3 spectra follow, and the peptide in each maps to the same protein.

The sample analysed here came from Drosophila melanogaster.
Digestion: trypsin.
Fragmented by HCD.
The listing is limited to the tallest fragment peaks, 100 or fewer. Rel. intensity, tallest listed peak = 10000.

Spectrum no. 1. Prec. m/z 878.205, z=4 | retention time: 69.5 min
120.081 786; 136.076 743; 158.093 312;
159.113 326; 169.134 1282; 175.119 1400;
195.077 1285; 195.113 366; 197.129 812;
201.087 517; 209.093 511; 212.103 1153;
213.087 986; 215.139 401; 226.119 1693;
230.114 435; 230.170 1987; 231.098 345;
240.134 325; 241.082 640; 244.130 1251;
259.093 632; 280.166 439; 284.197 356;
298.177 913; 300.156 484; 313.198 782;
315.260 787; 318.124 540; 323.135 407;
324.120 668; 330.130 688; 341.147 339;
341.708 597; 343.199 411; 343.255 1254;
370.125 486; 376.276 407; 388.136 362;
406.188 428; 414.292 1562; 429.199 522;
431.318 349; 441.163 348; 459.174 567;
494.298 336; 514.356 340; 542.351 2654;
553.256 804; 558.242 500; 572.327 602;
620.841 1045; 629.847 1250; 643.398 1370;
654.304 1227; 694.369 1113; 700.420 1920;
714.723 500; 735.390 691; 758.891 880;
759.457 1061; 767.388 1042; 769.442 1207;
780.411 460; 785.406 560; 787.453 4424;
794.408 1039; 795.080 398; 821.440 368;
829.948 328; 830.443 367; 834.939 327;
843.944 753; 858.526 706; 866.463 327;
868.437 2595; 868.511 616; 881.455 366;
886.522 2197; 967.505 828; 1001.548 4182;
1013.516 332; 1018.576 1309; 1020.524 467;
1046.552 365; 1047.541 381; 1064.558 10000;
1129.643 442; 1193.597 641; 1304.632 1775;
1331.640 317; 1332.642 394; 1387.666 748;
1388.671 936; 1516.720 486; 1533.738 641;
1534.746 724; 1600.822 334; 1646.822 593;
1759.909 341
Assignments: 175.119 is y_1 +R; 406.188 is y_3 +AC[Carbamidomethyl]; 553.256 is y_4 +F; 654.304 is y_5 +T; 767.388 is y_6 +L; 868.437 is y_7 +T; 967.505 is y_8 +V; 1064.558 is y_9 +P; 1193.597 is y_10 +E; 1129.643 is b_9; 629.847 is b_10^2+ +E; 694.369 is b_11^2+ +E; 758.891 is b_12^2+ +E; 794.408 is b_13^2+ +A; 843.944 is b_14^2+ +V; 158.093 is y_1-NH3; 318.124 is y_2-NH3; 1046.552 is y_9-H2O; 1304.632 is y_11-NH3; 1533.738 is y_13-CH4SO; 1646.822 is y_14-CH4SO; 1759.909 is y_15-CH4SO; 620.841 is b_10-H2O^2+; 785.406 is b_13-H2O^2+; 834.939 is b_14-H2O^2+; 226.119 is int GSV-H2O; 244.130 is int GSV; 280.166 is int PVT-H2O; 284.197 is int AVI; 298.177 is int PVT; 300.156 is int EAV; 330.130 is int EEA; 370.125 is int EEE-H2O; 388.136 is int EEE; 429.199 is int EEAV; 459.174 is int EEEA; 120.081 is imm F; 230.170 is cleaved tag; 1534.746 is y_13-CH4SO 13C
Interpretation: LAQTGSVDK[TMT6plex]EEEAVIIEM[Oxidation]QEPVTLTFAC[Carbamidomethyl]R, 90%

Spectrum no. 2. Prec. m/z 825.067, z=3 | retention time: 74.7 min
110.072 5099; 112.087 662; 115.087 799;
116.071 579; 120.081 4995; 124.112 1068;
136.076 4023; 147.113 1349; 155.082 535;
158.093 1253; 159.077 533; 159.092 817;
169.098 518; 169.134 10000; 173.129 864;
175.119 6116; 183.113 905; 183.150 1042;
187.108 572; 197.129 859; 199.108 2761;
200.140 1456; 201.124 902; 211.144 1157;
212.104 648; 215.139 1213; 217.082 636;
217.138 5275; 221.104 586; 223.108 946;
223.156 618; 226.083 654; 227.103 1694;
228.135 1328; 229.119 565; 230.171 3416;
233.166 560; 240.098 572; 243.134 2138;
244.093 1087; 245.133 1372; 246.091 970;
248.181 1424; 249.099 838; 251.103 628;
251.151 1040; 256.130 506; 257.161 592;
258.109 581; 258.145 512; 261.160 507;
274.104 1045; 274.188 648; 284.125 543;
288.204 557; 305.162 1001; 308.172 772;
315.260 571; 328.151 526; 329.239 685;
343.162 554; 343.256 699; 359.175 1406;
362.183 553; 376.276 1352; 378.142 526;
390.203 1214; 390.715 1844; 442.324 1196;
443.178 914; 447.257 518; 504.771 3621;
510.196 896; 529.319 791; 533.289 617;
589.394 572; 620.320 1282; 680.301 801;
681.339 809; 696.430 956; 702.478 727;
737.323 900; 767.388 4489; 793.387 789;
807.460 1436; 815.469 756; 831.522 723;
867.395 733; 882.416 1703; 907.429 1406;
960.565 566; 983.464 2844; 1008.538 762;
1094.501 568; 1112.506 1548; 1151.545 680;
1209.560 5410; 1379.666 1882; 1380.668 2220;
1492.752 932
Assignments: 175.119 is y_1 +R; 274.188 is y_2 +V; 533.289 is y_4 +C[Carbamidomethyl]V; 620.320 is y_5 +S; 767.388 is y_6 +F; 882.416 is y_7 +D; 983.464 is y_8 +T; 1112.506 is y_9 +E; 1209.560 is y_10 +P; 1379.666 is y_12 +GI; 1492.752 is y_13 +L; 245.133 is b_2 +LM; 359.175 is b_3 +N; 1151.545 is b_10; 158.093 is y_1-NH3; 257.161 is y_2-NH3; 1094.501 is y_9-H2O; 217.138 is a_2; 308.172 is int HLG; 328.151 is int PET; 343.162 is int NLD; 443.178 is int PETD; 510.196 is int DQEH; 110.072 is imm H; 112.087 is imm R-NH3; 120.081 is imm F; 1380.668 is y_12 13C
Interpretation: LMNLDQEHLGIPETDFSC[Carbamidomethyl]VVR, 99%

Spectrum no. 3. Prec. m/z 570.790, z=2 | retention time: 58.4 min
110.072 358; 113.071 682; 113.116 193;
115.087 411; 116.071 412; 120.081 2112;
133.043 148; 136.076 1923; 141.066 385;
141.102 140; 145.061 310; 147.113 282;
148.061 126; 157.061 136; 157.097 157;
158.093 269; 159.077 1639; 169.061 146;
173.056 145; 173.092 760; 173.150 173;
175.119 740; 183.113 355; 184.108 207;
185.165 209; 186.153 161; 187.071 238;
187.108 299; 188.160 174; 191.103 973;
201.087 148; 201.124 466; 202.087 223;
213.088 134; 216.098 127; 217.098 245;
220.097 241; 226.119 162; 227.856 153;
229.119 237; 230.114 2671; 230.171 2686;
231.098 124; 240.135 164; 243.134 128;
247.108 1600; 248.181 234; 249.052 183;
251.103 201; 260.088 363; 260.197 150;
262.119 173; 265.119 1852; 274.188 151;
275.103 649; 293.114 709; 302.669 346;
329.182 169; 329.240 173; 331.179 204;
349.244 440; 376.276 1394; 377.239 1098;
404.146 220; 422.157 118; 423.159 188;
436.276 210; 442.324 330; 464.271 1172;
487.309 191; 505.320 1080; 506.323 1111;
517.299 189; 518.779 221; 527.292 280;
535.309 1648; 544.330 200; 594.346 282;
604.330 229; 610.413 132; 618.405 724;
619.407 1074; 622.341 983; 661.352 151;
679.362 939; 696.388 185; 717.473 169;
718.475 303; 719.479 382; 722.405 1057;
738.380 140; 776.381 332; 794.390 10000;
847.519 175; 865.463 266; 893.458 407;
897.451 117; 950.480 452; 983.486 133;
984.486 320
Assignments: 191.103 is y_2 +TA; 377.239 is b_1 +[TMT6plex]-F; 464.271 is b_2 +S; 535.309 is b_3 +A; 622.341 is b_4 +S; 679.362 is b_5 +G; 794.390 is b_6 +D; 893.458 is b_7 +V; 950.480 is b_8 +G; 173.092 is y_2-H2O; 230.114 is y_3-H2O; 329.182 is y_4-H2O; 517.299 is b_3-H2O; 604.330 is b_4-H2O; 661.352 is b_5-H2O; 776.381 is b_6-H2O; 349.244 is a_1; 436.276 is a_2; 594.346 is a_4; 865.463 is a_7; 141.066 is int SA-H2O; 145.061 is int SG; 157.097 is int VG; 159.077 is int SA; 173.056 is int GD; 216.098 is int ASG; 260.088 is int SGD; 120.081 is imm F; 230.171 is cleaved tag
Interpretation: [TMT6plex]-FSASGDVGTA, 99%

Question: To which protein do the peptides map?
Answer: Proliferating cell nuclear antigen (PCNA, P17917).

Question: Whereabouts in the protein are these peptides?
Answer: LMNLDQEHLGIPETDFSCVVR (118-138), FSASGDVGTA (169-178), LAQTGSVDKEEEAVIIEMQEPVTLTFACR (182-210).

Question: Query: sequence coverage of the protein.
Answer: 23% (60 of 260 residues).